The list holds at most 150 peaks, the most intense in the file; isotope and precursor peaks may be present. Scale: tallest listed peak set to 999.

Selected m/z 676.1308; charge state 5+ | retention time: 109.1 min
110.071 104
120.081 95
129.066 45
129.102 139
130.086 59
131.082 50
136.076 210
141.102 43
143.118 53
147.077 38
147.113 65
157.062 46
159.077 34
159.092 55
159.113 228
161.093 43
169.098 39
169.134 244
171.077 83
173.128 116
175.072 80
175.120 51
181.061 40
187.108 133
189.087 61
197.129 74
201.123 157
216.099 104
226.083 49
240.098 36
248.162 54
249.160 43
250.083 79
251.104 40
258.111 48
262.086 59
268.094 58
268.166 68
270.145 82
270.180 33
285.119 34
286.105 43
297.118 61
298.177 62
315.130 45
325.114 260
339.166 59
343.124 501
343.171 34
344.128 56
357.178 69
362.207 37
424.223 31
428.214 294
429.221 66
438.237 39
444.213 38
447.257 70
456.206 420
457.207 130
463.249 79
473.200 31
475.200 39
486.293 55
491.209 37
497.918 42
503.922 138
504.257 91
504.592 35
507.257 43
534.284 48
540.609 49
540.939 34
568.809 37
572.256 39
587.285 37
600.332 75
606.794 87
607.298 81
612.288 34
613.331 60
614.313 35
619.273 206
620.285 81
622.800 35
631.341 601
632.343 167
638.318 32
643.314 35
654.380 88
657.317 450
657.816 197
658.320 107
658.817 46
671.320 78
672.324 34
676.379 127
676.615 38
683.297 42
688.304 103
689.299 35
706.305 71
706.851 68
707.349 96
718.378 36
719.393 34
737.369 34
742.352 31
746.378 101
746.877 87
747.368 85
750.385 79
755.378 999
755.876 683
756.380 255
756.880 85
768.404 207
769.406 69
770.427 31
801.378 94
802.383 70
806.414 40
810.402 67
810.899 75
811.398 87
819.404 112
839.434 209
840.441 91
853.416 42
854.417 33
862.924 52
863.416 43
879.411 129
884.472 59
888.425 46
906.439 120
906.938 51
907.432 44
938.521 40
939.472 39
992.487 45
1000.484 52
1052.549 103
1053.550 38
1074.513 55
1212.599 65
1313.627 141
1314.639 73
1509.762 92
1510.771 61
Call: [Gln->pyro-Glu]-QSSGLYSLSSVVSVTSSSQPVTC[Carbamidomethyl]NVAHPATNTK, probability 99%
Mods: cyclisation to pyroglutamate on the N-terminus and carbamidomethylation on C23
Error: -2.3 ppm
Bond coverage: 22 of 32
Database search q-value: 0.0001
Measured neutral mass: 3375.618 Da
Marked peaks:
| m/z | ion |
|---|---|
| 110.071 | imm(H) |
| 129.102 | y1-H2O |
| 130.086 | y1-NH3 |
| 136.076 | imm(Y) |
| 141.102 | int PA-CO |
| 147.077 | int SS-CO |
| 147.113 | y1 |
| 157.062 | int SS-H2O |
| 159.113 | int SV-CO |
| 161.093 | int TS-CO |
| 169.098 | int PA |
| 169.134 | int PV-CO |
| 171.077 | a2 |
| 173.128 | int SL-CO |
| 175.072 | int SS |
| 181.061 | b2-H2O |
| 187.108 | int SV |
| 189.087 | int TS |
| 197.129 | int PV |
| 201.123 | int SL |
| 216.099 | int SQ |
| 248.162 | y2 |
| 251.104 | int YS |
| 258.111 | a3 |
| 262.086 | int TC[Carbamidomethyl] |
| 268.094 | b3-H2O |
| 270.145 | int PAT |
| 286.105 | b3 |
| 298.177 | int PVT |
| 315.130 | a4 |
| 325.114 | b4-H2O |
| 343.124 | b4 |
| 344.128 | b4 iso1 |
| 362.207 | y3 |
| 428.214 | a5 |
| 429.221 | a5 iso1 |
| 456.206 | b5 |
| 457.207 | b5 iso1 |
| 463.249 | y4 |
| 475.200 | int VTC[Carbamidomethyl]N |
| 503.922 | y14(3+) |
| 504.257 | y14(3+) iso1 |
| 504.592 | y14(3+) iso2 |
| 534.284 | y5 |
| 606.794 | y11(2+) |
| 607.298 | y11(2+) iso1 |
| 613.331 | y6-H2O |
| 614.313 | y6-NH3 |
| 619.273 | b6 |
| 631.341 | y6 |
| 632.343 | y6 iso1 |
| 657.317 | y12(2+) |
| 657.816 | y12(2+) iso1 |
| 658.320 | y12(2+) iso2 |
| 658.817 | y12(2+) iso3 |
| 671.320 | int PVTC[Carbamidomethyl]NV |
| 672.324 | int PVTC[Carbamidomethyl]NV iso1 |
| 688.304 | b7-H2O |
| 706.305 | b7 |
| 706.851 | y13(2+) |
| 707.349 | y13(2+) iso1 |
| 746.378 | y14-H2O(2+) |
| 746.877 | y14-H2O(2+) iso1 |
| 750.385 | y7-H2O |
| 755.378 | y14(2+) |
| 755.876 | y14(2+) iso1 |
| 756.380 | y14(2+) iso2 |
| 756.880 | y14(2+) iso3 |
| 768.404 | y7 |
| 769.406 | y7 iso1 |
| 801.378 | b8-H2O |
| 802.383 | b8-H2O iso1 |
| 810.402 | y15-H2O(2+) |
| 810.899 | y15-NH3(2+) |
| 811.398 | y15-NH3(2+) iso1 |
| 839.434 | y8 |
| 840.441 | y8 iso1 |
| 853.416 | y25(3+) |
| 862.924 | y16(2+) |
| 906.439 | y17(2+) |
| 906.938 | y17(2+) iso1 |
| 907.432 | y17(2+) iso2 |
| 1000.484 | y19(2+) |
| 1052.549 | y10 |
| 1053.550 | y10 iso1 |
| 1074.513 | b11-H2O |
| 1313.627 | y12 |
| 1314.639 | y12 iso1 |
| 1509.762 | y14 |
| 1510.771 | y14 iso1 |

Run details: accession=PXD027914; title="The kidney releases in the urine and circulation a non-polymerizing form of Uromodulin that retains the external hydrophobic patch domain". The sample was obtained from Homo sapiens. The sample: material: urine; method: Orbitrap Exploris 480, FAIMS 3 compensation voltages, 180 min gradient. The enzyme used for digestion was trypsin. The method of fragmentation was HCD.